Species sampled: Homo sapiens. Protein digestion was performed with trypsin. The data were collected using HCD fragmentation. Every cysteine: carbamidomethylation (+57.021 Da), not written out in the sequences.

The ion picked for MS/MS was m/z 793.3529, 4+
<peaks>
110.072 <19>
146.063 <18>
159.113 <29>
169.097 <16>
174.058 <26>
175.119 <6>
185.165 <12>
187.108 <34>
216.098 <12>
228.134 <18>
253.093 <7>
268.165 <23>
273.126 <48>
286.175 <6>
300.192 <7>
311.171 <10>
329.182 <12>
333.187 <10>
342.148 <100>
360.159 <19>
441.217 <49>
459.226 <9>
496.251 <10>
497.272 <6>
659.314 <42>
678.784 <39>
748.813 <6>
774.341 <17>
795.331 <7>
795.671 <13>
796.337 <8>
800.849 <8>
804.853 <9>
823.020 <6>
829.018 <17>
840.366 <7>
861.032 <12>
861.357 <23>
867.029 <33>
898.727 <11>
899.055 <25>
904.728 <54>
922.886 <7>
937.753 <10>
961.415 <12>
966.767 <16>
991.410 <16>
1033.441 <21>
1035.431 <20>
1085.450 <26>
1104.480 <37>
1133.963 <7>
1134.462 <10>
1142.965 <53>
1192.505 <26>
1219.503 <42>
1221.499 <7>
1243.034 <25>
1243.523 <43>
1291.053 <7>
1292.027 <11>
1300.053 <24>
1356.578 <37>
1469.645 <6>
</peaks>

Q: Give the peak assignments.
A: 342.15 b3-H2O | 904.73 y23³⁺ | 1142.97 y19²⁺ | 441.22 b4-H2O | 273.13 b2 | 1219.50 y10 | 659.31 y5 | 678.78 y11²⁺ | 1356.58 y11 | 1104.48 y9 | 187.11 internal-VS | 867.03 y22³⁺ | 159.11 internal-VS-CO | 1192.51 y20²⁺ | 1085.45 y18²⁺ | 174.06 b1 | 1243.03 y21²⁺ | 1300.05 y22²⁺ | 268.17 internal-VSV-H2O | 1033.44 y8 | 360.16 b3 | 110.07 imm(H) | 228.13 internal-IN | 146.06 a1 | 829.02 y21³⁺ | 774.34 y6 | 169.10 internal-VS-H2O | 991.41 y16²⁺ | 966.77 y25³⁺ | 795.67 y20³⁺ isotope | 216.10 internal-NT | 329.18 internal-INT | 937.75 y24³⁺ | 333.19 y3 | 311.17 internal-INT-H2O | 1134.46 y19-NH3²⁺ | 496.25 y4 | 459.23 b4 | 800.85 y13²⁺ | 922.89 y15²⁺ | 795.33 y20³⁺ | 253.09 internal-HD | 1291.05 y22-H2O²⁺ | 1133.96 y19-H2O²⁺ | 300.19 internal-SVI | 286.18 internal-VSV | 1469.65 y12 | 175.12 y1

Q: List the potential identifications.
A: [Acetyl]-MVSVINTVDTSHEDMIHDAQMDYYGTR - secure

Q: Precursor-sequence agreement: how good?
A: Taking 793.3520 as the calculated m/z, the error equals +1.1 ppm.

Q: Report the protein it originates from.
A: Protein SEC13 homolog (SEC13, P55735), residues 1 to 27.

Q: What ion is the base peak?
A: The ion b3-H2O gives the peak at m/z 342.148; it corresponds to the first 3 residues (MVS), charge 1+ after loss of water.